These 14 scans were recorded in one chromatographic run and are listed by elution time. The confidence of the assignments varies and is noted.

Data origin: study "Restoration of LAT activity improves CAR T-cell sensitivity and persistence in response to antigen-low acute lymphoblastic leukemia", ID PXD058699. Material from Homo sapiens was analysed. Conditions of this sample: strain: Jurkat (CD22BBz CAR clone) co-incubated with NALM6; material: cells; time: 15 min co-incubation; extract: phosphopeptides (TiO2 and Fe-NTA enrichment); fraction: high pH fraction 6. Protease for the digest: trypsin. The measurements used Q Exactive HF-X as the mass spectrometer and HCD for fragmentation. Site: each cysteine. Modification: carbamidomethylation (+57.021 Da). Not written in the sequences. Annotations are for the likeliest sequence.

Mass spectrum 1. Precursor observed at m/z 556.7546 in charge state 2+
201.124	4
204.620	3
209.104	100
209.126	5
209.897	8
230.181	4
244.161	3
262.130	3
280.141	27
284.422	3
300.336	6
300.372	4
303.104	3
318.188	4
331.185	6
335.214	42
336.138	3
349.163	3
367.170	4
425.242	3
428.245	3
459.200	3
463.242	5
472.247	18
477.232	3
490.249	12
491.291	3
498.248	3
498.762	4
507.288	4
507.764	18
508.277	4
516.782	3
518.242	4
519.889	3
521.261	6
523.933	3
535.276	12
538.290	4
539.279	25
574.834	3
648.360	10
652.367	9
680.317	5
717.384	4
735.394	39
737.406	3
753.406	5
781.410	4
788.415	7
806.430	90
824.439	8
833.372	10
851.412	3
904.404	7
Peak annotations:
335.214 y3
833.372 y7
904.404 y8
209.104 b2
280.141 b3
367.170 b4
318.188 y3-NH3
535.276 y5-H3PO4
648.360 y6-H3PO4
735.394 y7-H3PO4
806.430 y8-H3PO4
472.247 y9-H3PO4^2
262.130 b3-H2O
349.163 b4-H2O
680.317 b7-H3PO4
507.764 parent-H3PO4^2
201.124 int SL
Interpretation: AHASLMS(ph)PGR(+6), probability 0.99
Matched intensity: 68%; Observed mass: 1111.495 Da; Order taken from the database: A1-H2, L5-S7, P8-R10

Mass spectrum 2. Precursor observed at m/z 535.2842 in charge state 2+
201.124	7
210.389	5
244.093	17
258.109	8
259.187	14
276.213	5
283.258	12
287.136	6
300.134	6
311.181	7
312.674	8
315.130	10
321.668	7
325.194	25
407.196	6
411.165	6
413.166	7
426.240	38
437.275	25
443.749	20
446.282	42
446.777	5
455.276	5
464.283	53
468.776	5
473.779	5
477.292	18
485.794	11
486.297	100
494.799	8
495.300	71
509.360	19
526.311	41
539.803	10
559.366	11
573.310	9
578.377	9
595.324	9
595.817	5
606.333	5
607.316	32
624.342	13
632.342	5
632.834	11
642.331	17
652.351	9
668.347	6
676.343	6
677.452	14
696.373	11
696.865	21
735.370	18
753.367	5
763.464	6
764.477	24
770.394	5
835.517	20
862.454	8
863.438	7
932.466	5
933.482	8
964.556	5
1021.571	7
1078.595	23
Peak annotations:
526.311 y4
276.213 b2
311.181 y2-NH3
595.324 y5-H3PO4
696.373 y6-H3PO4
259.187 b2-NH3
446.282 b4-H3PO4
486.297 parent-H3PO4^2
Interpretation: IR(+6)TS(ph)PTFR(+6), probability 0.50; or something else, probability 0.50
Observed mass: 1068.554 Da

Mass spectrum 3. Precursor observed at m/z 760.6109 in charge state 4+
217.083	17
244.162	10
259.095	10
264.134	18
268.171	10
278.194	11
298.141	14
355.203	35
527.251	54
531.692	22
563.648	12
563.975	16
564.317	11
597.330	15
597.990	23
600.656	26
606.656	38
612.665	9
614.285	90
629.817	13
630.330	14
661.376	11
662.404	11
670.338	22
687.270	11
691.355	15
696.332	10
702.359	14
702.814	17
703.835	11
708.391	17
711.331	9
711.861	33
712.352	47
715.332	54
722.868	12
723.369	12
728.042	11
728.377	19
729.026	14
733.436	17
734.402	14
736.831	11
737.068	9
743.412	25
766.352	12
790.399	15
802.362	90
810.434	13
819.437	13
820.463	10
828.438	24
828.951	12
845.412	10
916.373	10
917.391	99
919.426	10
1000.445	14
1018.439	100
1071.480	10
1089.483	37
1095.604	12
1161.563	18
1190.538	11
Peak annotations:
268.171 y2
355.203 y3
527.251 y5
264.134 y5^2
614.285 y6
715.332 y7
802.362 y8
917.391 y9
1018.439 y10
1089.483 y11
1190.538 y12
1071.480 y11-H2O
670.338 b6-NH3
734.402 b14-NH3^2
217.083 int TD
298.141 int PAE
Interpretation: QEK(+4)PAEK(+4)PAETPVATS(ph)PTATDSTSGDSSR(+6), probability 0.40; or QEK(+4)PAEK(+4)PAET(ph)PVATSPTATDSTSGDSSR(+6), probability 0.40; or QEK(+4)PAEK(+4)PAETPVAT(ph)SPTATDSTSGDSSR(+6), probability 0.05
Positional isomers that this scan does not fully resolve.
Observed mass: 3038.414 Da

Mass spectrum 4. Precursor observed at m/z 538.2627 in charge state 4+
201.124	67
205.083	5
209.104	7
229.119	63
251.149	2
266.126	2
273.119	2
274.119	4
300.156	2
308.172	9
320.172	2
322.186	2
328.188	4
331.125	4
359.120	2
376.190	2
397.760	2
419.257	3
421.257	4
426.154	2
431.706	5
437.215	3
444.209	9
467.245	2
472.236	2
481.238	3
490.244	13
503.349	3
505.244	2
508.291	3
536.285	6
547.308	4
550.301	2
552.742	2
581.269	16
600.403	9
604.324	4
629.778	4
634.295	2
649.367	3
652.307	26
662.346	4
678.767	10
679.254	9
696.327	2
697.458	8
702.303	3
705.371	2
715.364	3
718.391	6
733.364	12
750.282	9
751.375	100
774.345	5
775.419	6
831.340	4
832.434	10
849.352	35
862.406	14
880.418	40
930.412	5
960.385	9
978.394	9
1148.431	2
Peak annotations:
503.349 y5
600.403 y6
697.458 y7
397.760 y8^2
209.104 b2
266.126 b3
426.154 b4
678.767 b12^2
552.742 b10-H3PO4^2
629.778 b12-H3PO4^2
Interpretation: AHGCFQDGR(+6)S(ph)PGPPPPVGVK(+4), probability 0.90
Matched intensity: 8%; Observed mass: 2149.022 Da; Order taken from the database: A1-H2, F5-G12, P16-K20

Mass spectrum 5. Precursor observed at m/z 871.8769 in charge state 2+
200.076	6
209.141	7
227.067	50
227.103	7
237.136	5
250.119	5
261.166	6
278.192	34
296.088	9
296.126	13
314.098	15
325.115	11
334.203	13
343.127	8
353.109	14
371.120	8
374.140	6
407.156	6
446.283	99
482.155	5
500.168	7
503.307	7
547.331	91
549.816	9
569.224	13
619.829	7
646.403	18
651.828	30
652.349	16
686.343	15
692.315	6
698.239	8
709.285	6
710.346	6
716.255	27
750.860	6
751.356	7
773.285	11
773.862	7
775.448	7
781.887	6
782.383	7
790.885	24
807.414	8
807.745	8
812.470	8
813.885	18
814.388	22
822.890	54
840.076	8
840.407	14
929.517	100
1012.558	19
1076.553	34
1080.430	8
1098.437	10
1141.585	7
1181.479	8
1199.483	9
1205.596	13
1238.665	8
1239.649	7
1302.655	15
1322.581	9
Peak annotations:
278.192 y2
446.283 y4
547.331 y5
646.403 y6
775.448 y7
929.517 y9
1076.553 y10
1205.596 y11
1302.655 y12
651.828 y12^2
261.166 y2-NH3
1012.558 y10-CH4SO
619.829 y12-CH4SO^2
686.343 y13-H3PO4^2
750.860 y14-H3PO4^2
343.127 b4-H3PO4
569.224 b6-H3PO4
716.255 b7-H3PO4
773.285 b8-H3PO4
1098.437 b11-H3PO4
1199.483 b12-H3PO4
822.890 parent-H3PO4^2
227.103 int PE
374.140 int PEM(ox)
751.356 y14-H3PO4^2+i
Interpretation: GSES(ph)PEM(ox)GPEVTPAPR(+6), probability 0.99
Matched intensity: 61%; Observed mass: 1741.739 Da; Order taken from the database: G1-S4, G8-P9, P13-A14, P15-R16

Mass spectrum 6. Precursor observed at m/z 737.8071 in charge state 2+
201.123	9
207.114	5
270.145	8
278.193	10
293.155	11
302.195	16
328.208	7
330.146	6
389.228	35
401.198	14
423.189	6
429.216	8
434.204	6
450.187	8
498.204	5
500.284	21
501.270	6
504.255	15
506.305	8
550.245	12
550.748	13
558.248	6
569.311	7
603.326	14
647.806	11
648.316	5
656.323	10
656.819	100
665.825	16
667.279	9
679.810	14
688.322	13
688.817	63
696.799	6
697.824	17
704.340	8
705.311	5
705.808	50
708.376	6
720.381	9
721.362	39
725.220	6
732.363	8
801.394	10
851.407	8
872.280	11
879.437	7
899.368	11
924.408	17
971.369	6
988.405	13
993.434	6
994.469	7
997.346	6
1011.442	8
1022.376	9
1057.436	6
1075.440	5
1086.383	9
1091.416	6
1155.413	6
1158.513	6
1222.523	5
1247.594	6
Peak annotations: nothing assigned
Interpretation: no peptide assigned
Observed mass: 1473.600 Da

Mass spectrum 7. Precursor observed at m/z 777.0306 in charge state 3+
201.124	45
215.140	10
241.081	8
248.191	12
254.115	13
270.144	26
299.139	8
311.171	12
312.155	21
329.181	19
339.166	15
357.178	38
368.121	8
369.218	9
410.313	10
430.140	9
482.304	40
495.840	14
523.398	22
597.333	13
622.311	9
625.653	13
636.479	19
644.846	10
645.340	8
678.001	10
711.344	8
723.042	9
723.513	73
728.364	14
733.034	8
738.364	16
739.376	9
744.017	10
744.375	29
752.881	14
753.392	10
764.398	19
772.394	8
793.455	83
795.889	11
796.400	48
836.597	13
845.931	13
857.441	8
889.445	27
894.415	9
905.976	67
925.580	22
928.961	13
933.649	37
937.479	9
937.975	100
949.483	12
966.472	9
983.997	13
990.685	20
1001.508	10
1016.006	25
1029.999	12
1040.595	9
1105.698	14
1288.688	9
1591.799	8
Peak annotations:
369.218 y3
482.304 y4
597.333 y5
793.455 y7
925.580 y8
1040.595 y9
1288.688 y11
644.846 y11^2
752.881 y13^2
1591.799 y14
796.400 y14^2
845.931 y15^2
889.445 y16^2
937.975 y17^2
201.124 b2
368.121 b3
764.398 y14-CH4SO^2
905.976 y17-CH4SO^2
928.961 y17-H2O^2
1016.006 y19-H3PO4^2
270.144 b3-H3PO4
357.178 b4-H3PO4
744.375 parent-H3PO4^3
312.155 int PVD
Interpretation: SIS(ph)SPSVSSETM(ox)DK(+4)PVDLSTR(+6), probability 0.55; or SISS(ph)PSVSSETM(ox)DK(+4)PVDLSTR(+6), probability 0.35
Positional isomers that this scan does not fully resolve.
Observed mass: 2328.070 Da

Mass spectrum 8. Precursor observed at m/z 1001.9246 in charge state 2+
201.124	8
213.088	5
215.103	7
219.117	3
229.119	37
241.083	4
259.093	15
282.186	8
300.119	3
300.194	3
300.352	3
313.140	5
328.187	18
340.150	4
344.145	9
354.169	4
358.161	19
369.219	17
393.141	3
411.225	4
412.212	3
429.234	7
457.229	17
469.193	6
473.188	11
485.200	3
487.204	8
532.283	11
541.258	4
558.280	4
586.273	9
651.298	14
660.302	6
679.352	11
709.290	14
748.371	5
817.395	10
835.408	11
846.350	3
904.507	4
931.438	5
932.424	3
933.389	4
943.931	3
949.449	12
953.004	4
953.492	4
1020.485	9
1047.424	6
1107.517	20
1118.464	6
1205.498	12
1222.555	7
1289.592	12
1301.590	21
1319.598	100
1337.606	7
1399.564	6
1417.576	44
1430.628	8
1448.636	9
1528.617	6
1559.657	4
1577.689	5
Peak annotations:
282.186 y2
369.219 y3
532.283 y4
679.352 y5
846.350 y6
933.389 y7
1047.424 y8
1118.464 y9
1205.498 y10
1417.576 y12
709.290 y12^2
229.119 b2
328.187 b3
457.229 b4
586.273 b5
748.371 y6-H3PO4
835.408 y7-H3PO4
949.449 y8-H3PO4
1020.485 y9-H3PO4
1107.517 y10-H3PO4
1222.555 y11-H3PO4
1319.598 y12-H3PO4
1399.564 y12-H2O
660.302 y12-H3PO4^2
1448.636 y13-H3PO4
1528.617 y13-H2O
1577.689 y14-H3PO4
201.124 a2
300.194 a3
429.234 a4
558.280 a5
213.088 int PD
215.103 int DV
241.083 int EE-H2O
259.093 int EE
300.119 int PDS
340.150 int VEE-H2O
344.145 int DVE
358.161 int VEE
473.188 int DVEE
485.200 int PDSAN
Interpretation: LDVEEPDSANSS(ph)FYSTR(+6), probability 0.98
Matched intensity: 78%; Observed mass: 2001.835 Da; Order taken from the database: L1-D2, P6-D7, T16-R17

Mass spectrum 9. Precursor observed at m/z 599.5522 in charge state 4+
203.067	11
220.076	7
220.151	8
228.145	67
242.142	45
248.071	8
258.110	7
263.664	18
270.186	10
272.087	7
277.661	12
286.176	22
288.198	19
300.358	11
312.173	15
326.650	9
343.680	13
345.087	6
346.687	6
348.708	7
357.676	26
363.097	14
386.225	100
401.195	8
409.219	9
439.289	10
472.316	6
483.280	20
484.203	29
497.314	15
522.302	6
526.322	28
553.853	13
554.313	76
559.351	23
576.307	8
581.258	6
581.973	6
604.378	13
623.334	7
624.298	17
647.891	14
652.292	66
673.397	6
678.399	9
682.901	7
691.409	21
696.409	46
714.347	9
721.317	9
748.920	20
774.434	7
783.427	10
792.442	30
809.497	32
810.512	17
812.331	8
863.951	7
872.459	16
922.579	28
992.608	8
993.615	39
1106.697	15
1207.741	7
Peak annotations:
288.198 y2
472.316 y4
559.351 y5
696.409 y6
348.708 y6^2
809.497 y7
922.579 y8
993.615 y9
497.314 y9^2
1106.697 y10
553.853 y10^2
1207.741 y11
604.378 y11^2
647.891 y12^2
691.409 y13^2
748.920 y14^2
792.442 y15^2
872.459 y16^2
581.973 y16^3
220.151 b2
484.203 b4
581.258 b5
652.292 b6
326.650 b6^2
812.331 b7
270.186 y2-H2O
678.399 y6-H2O
682.901 y13-NH3^2
783.427 y15-H2O^2
863.951 y16-NH3^2
386.225 b4-H3PO4
483.280 b5-H3PO4
242.142 b5-H3PO4^2
554.313 b6-H3PO4
277.661 b6-H3PO4^2
714.347 b7-H3PO4
357.676 b7-H3PO4^2
401.195 b8-H3PO4^2
624.298 a6
203.067 int SD
220.076 int CS-CO
248.071 int CS
286.176 int TLA
345.087 int CSD-H2O
363.097 int CSD
409.219 int IHSA
Interpretation: R(+6)GPS(ph)PACSDSSTLALIHSALHK(+4), probability 0.99
Matched intensity: 79%; Observed mass: 2394.180 Da; Order taken from the database: R1-G2, P3-S4, A19-L20, H21-K22

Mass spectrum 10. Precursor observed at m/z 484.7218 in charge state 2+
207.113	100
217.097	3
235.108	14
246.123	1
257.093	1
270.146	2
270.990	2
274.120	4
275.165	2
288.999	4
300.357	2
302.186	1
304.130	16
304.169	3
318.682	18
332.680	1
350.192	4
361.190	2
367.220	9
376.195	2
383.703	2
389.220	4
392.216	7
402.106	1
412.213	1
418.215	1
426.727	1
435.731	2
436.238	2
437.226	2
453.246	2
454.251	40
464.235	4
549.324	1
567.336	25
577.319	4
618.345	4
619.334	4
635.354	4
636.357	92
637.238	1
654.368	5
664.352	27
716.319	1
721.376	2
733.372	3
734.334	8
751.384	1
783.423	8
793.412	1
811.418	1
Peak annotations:
367.220 y2
454.251 y3
567.336 y4
734.334 y5
235.108 b2
402.106 b3
350.192 y2-NH3
436.238 y3-H2O
437.226 y3-NH3
549.324 y4-H2O
275.165 y4-H2O^2
636.357 y5-H3PO4
716.319 y5-H2O
318.682 y5-H3PO4^2
783.423 y6-H3PO4
392.216 y6-H3PO4^2
217.097 b2-H2O
304.130 b3-H3PO4
207.113 a2
435.731 parent-H3PO4^2
246.123 int SW-CO
274.120 int SW
Interpretation: SFS(ph)LSWR(+6), probability 0.99
Matched intensity: 79%; Observed mass: 967.429 Da; Order taken from the database: S1-F2, W6-R7

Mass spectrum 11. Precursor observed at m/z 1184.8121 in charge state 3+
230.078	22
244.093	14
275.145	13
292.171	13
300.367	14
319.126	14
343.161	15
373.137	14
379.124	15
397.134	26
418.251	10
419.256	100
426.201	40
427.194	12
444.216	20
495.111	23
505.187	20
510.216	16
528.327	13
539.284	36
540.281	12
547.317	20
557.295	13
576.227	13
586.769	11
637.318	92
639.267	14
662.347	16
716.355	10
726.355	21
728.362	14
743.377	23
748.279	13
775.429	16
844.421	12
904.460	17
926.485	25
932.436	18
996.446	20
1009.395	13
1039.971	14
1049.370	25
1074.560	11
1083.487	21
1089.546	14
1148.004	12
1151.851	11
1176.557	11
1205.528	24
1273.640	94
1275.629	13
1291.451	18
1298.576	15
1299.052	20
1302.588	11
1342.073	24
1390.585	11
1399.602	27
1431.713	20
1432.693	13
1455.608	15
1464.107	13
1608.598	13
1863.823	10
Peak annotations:
528.327 y4
926.485 y8
1089.546 y9
1176.557 y10
1273.640 y11
637.318 y11^2
1431.713 y13
716.355 y13^2
1863.823 y17
932.436 y17^2
996.446 y19^2
1039.971 y20^2
1083.487 y21^2
1148.004 y22^2
1205.528 y23^2
1298.576 y24^2
1342.073 y25^2
1399.602 y26^2
1464.107 y27^2
1390.585 y26-H2O^2
1455.608 y27-NH3^2
495.111 b4-H2O
343.161 int GTPS
Interpretation: ETS(ph)DLEDSWDESSGAGCSQGTPSYSSSHSLFR(+6), probability 0.55; or ET(ph)SDLEDSWDESSGAGCSQGTPSYSSSHSLFR(+6), probability 0.45
Positional isomers that this scan does not fully resolve.
Observed mass: 3551.414 Da

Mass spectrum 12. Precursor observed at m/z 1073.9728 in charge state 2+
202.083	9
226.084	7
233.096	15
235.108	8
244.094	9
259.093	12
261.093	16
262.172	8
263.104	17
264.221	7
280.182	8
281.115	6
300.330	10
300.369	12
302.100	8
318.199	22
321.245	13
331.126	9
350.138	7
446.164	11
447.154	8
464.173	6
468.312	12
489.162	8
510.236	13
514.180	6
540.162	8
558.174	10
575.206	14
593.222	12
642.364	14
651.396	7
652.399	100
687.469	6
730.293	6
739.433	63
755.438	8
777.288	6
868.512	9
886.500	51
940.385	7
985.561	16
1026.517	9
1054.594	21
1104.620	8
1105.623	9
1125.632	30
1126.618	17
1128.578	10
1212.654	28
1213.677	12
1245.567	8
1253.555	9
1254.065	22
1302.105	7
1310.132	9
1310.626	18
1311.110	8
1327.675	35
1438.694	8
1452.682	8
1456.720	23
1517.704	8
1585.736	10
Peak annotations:
264.221 y2
321.245 y3
468.312 y4
652.399 y6
739.433 y7
886.500 y8
985.561 y9
1310.626 y12
263.104 b2
350.138 b3
464.173 b4
593.222 b5
1054.594 y10-H3PO4
1125.632 y11-H3PO4
1212.654 y12-H3PO4
1327.675 y13-H3PO4
1456.720 y14-H3PO4
446.164 b4-H2O
447.154 b4-NH3
575.206 b5-H2O
235.108 a2
202.083 int SN
226.084 int NE-H2O
244.094 int NE
259.093 int EE
331.126 int SNE
Interpretation: FDSNEEDSAS(ph)VFSPSFGLK(+4), probability 0.85; or something else, probability 0.15
Matched intensity: 59%; Observed mass: 2145.931 Da; Order taken from the database: F1-D2, E6-D7, S8-S10, P14-S15, L18-K19

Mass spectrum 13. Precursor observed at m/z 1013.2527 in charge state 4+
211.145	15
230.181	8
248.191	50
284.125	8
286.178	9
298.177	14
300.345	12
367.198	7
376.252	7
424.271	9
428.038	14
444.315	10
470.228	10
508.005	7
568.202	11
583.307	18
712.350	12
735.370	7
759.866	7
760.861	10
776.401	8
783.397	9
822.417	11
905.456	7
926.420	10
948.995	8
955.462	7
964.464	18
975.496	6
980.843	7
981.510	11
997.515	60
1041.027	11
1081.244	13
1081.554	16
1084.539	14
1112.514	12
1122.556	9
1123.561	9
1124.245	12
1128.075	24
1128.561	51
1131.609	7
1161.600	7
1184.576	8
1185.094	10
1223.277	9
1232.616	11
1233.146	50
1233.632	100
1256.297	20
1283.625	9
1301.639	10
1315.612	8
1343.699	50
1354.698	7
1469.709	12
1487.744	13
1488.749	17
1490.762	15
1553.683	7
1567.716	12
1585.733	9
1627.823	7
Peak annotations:
248.191 y2
444.315 y4
1131.609 y10
1343.699 y12
1490.762 y13
1627.823 y14
948.995 y17^2
997.515 y18^2
1041.027 y19^2
1084.539 y20^2
1128.075 y21^2
1233.146 y23^2
822.417 y23^3
1354.698 y26^2
1161.600 y33^3
286.178 b3
568.202 b5
1585.733 b15
230.181 y2-H2O
470.228 b5-H3PO4
583.307 b6-H3PO4
712.350 b7-H3PO4
783.397 b8-H3PO4
1112.514 b11-H3PO4
1301.639 b13-H3PO4
1487.744 b15-H3PO4
1567.716 b15-H2O
211.145 int PL
298.177 int PLS
367.198 int PPAT
376.252 int VK(+4)GS
1488.749 b15-H3PO4+i
Interpretation: SVVS(ph)DLEADDVK(+4)GSVPLSSSPPATHFPDETEITNPVPK(+4), probability 0.75; or S(ph)VVSDLEADDVK(+4)GSVPLSSSPPATHFPDETEITNPVPK(+4), probability 0.20
Positional isomers that this scan does not fully resolve.
Observed mass: 4048.982 Da

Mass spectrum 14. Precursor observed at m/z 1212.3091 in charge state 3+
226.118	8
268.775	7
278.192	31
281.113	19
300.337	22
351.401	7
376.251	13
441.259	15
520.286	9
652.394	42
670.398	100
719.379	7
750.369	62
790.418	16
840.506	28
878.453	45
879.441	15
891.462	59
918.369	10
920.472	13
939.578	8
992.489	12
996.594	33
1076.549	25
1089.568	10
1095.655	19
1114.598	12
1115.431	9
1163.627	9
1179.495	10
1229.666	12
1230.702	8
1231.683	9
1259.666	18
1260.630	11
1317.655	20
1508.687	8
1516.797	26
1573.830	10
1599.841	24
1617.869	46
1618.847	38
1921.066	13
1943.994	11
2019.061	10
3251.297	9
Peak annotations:
278.192 y2
670.398 y6
840.506 y8
939.578 y9
996.594 y10
1095.655 y11
520.286 b4
719.379 b6
790.418 b7
891.462 b8
1089.568 b10
1259.666 b12
1516.797 b15
1617.869 b16
1943.994 b20
652.394 y6-H2O
1599.841 b16-H2O
Interpretation: R(+6)LEDQAATPTGLGSLTPSAAGSTAS(ph)LVGVGLPPPTPR(+6), probability 0.45; or R(+6)LEDQAATPTGLGSLTPSAAGS(ph)TASLVGVGLPPPTPR(+6), probability 0.20; or R(+6)LEDQAATPTGLGSLTPSAAGST(ph)ASLVGVGLPPPTPR(+6), probability 0.15; or R(+6)LEDQAATPTGLGSLTPS(ph)AAGSTASLVGVGLPPPTPR(+6), probability 0.05; or something else, probability 0.15
Positional isomers that this scan does not fully resolve.
Observed mass: 3633.905 Da